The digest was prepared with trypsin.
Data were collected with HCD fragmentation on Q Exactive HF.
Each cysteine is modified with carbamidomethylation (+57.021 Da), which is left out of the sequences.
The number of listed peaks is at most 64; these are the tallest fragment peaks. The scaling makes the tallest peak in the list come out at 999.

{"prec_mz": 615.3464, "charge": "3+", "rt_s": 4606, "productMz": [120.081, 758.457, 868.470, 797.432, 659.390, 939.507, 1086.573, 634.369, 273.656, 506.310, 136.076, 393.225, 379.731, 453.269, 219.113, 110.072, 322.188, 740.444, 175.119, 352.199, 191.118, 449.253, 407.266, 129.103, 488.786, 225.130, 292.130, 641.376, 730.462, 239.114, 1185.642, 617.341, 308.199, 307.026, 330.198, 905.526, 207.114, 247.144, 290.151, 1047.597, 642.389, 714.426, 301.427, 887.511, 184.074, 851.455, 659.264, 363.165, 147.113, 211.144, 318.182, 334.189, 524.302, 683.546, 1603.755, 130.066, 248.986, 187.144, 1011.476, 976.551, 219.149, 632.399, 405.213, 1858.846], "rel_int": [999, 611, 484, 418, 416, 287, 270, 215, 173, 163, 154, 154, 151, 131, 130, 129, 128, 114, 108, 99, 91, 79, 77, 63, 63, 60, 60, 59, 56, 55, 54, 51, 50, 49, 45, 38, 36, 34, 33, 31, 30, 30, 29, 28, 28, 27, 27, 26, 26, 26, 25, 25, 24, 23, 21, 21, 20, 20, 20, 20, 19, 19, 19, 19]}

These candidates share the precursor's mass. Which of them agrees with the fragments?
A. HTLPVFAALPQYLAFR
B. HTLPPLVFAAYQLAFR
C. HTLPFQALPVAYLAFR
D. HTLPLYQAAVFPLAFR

The answer is HTLPPLVFAAYQLAFR, option B. Number of matched b and y ions: 11 for A, 24 for B, 8 for C and 8 for D.

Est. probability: 99%
Fragment ions:
mz,ion
110.072,imm H
120.081,imm F
136.076,imm Y
175.119,y1
191.118,FA-CO internal
211.144,LP internal
219.113,FA internal
219.149,VF-CO internal
225.130,b4^2
239.114,b2
247.144,VF internal
273.656,b5^2
290.151,FAA internal
292.130,YQ internal
308.199,LPP internal
318.182,VFA internal
322.188,y2
330.198,b6^2
334.189,b3-H2O
352.199,b3
363.165,AYQ internal
379.731,b7^2
393.225,y3
405.213,YQL internal
407.266,PPLV internal
449.253,b4
453.269,b8^2
488.786,b9^2
506.310,y4
524.302,b10^2
617.341,y5-NH3
634.369,y5
641.376,b6-H2O
659.390,b6
730.462,a7
740.444,b7-H2O
758.457,b7
797.432,y6
868.470,y7
887.511,b8-H2O
905.526,b8
939.507,y8
1047.597,b10
1086.573,y9
1185.642,y10